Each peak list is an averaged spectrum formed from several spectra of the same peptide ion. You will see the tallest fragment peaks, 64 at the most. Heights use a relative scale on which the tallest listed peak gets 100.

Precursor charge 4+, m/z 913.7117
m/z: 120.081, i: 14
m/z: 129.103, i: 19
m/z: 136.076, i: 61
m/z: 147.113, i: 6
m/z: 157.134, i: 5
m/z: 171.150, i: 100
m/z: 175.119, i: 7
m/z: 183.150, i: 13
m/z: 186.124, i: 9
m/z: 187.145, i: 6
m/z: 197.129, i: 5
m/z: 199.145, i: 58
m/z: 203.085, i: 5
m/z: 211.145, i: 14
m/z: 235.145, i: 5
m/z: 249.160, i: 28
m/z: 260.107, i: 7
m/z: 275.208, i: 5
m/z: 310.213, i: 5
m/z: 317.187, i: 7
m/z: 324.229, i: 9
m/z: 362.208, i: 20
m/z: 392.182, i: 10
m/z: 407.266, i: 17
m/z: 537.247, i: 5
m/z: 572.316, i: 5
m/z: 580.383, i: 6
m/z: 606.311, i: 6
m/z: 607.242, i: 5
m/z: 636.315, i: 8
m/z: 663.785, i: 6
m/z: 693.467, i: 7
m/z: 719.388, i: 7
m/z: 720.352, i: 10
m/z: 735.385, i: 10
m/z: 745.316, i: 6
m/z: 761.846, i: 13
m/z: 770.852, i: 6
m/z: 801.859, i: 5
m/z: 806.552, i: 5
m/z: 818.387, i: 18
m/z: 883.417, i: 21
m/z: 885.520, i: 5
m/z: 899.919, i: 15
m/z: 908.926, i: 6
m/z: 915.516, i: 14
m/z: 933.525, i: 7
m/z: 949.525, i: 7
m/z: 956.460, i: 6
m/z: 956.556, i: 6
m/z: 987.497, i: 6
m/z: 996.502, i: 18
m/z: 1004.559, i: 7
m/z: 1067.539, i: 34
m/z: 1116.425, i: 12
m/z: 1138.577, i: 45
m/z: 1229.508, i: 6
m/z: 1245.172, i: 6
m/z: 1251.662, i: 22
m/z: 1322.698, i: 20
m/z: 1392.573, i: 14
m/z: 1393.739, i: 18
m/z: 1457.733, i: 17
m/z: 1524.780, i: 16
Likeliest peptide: VVYIDAFTEDHNDAPILTIMAAIAALYNSDEKK (very likely)
PTMs: none
Formula: C164H255N39O53S
Explained intensity: 63%
Bonds covered: 14 of 32
Order not fixed by the main ion series: I4-I19, S29-E31
Annotation:
m/z: 120.081, i: 14, ion: immonium F
m/z: 129.103, i: 19, ion: y1-H2O
m/z: 136.076, i: 61, ion: immonium Y
m/z: 147.113, i: 6, ion: y1
m/z: 157.134, i: 5, ion: unknown
m/z: 171.150, i: 100, ion: a2
m/z: 175.119, i: 7, ion: unknown
m/z: 183.150, i: 13, ion: int(PI-CO)
m/z: 186.124, i: 9, ion: unknown
m/z: 187.145, i: 6, ion: unknown
m/z: 197.129, i: 5, ion: unknown
m/z: 199.145, i: 58, ion: b2
m/z: 203.085, i: 5, ion: int(MA)
m/z: 211.145, i: 14, ion: int(PI)
m/z: 235.145, i: 5, ion: unknown
m/z: 249.160, i: 28, ion: unknown
m/z: 260.107, i: 7, ion: unknown
m/z: 275.208, i: 5, ion: y2
m/z: 310.213, i: 5, ion: unknown
m/z: 317.187, i: 7, ion: unknown
m/z: 324.229, i: 9, ion: int(PIL)
m/z: 362.208, i: 20, ion: b3
m/z: 392.182, i: 10, ion: int(YID)
m/z: 407.266, i: 17, ion: unknown
m/z: 537.247, i: 5, ion: unknown
m/z: 572.316, i: 5, ion: unknown
m/z: 580.383, i: 6, ion: unknown
m/z: 606.311, i: 6, ion: y5
m/z: 607.242, i: 5, ion: unknown
m/z: 636.315, i: 8, ion: unknown
m/z: 663.785, i: 6, ion: unknown
m/z: 693.467, i: 7, ion: unknown
m/z: 719.388, i: 7, ion: unknown
m/z: 720.352, i: 10, ion: y6
m/z: 735.385, i: 10, ion: unknown
m/z: 745.316, i: 6, ion: unknown
m/z: 761.846, i: 13, ion: unknown
m/z: 770.852, i: 6, ion: unknown
m/z: 801.859, i: 5, ion: unknown
m/z: 806.552, i: 5, ion: unknown
m/z: 818.387, i: 18, ion: unknown
m/z: 883.417, i: 21, ion: y7
m/z: 885.520, i: 5, ion: unknown
m/z: 899.919, i: 15, ion: unknown
m/z: 908.926, i: 6, ion: unknown
m/z: 915.516, i: 14, ion: unknown
m/z: 933.525, i: 7, ion: unknown
m/z: 949.525, i: 7, ion: unknown
m/z: 956.460, i: 6, ion: unknown
m/z: 956.556, i: 6, ion: unknown
m/z: 987.497, i: 6, ion: unknown
m/z: 996.502, i: 18, ion: y8
m/z: 1004.559, i: 7, ion: unknown
m/z: 1067.539, i: 34, ion: y9
m/z: 1116.425, i: 12, ion: unknown
m/z: 1138.577, i: 45, ion: y10
m/z: 1229.508, i: 6, ion: unknown
m/z: 1245.172, i: 6, ion: unknown
m/z: 1251.662, i: 22, ion: y11
m/z: 1322.698, i: 20, ion: y12
m/z: 1392.573, i: 14, ion: unknown
m/z: 1393.739, i: 18, ion: y13
m/z: 1457.733, i: 17, ion: b27-H2O++
m/z: 1524.780, i: 16, ion: y14

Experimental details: Source species: Escherichia coli. The method of fragmentation was HCD.